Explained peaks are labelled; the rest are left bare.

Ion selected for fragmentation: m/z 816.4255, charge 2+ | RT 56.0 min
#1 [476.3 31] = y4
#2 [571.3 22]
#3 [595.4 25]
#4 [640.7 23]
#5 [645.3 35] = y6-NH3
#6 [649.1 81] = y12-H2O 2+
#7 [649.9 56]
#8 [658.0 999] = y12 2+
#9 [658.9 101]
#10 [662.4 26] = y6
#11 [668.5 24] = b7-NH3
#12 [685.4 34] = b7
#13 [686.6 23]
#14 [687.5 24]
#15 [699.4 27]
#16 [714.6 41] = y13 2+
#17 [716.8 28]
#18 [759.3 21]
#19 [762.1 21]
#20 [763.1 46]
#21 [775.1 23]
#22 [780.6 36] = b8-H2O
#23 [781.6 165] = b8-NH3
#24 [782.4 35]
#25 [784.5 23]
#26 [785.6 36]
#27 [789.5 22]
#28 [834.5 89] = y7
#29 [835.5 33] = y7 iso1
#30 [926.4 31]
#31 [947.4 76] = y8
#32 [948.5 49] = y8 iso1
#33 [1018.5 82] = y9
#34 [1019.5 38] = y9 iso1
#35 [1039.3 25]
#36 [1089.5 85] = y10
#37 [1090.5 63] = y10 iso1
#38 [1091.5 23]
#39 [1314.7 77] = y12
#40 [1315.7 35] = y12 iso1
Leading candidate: FGIPQAAID[Carbamidomethyl]SVNTNK
How sure: highly likely
Modified residues: carbamidomethylation on D9 | Precursor error: +3.0 ppm | Cleavages seen: 8 of 14 | Protein: Probable isocitrate dehydrogenase [NAD] subunit alpha, mitochondrial (Idh3a, Q9VWH4) | Measured neutral mass: 1630.836 Da | Order taken from the database: F1-G2, P4-Q5, S10-V11, N12-K15

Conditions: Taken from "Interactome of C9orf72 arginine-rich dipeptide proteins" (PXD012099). Derived from Drosophila melanogaster. Sample details: material: brain (adult neurons); genotype: elavGS-driven polyGR (90-100 repeats) with GSTAP tag; treatment: bait: polyGR; extract: tandem affinity purification (GSTAP). Enzyme used for proteolysis: trypsin. Recorded with CID fragmentation (instrument: LTQ Orbitrap Velos). Fragment tolerance: 0.5 m/z.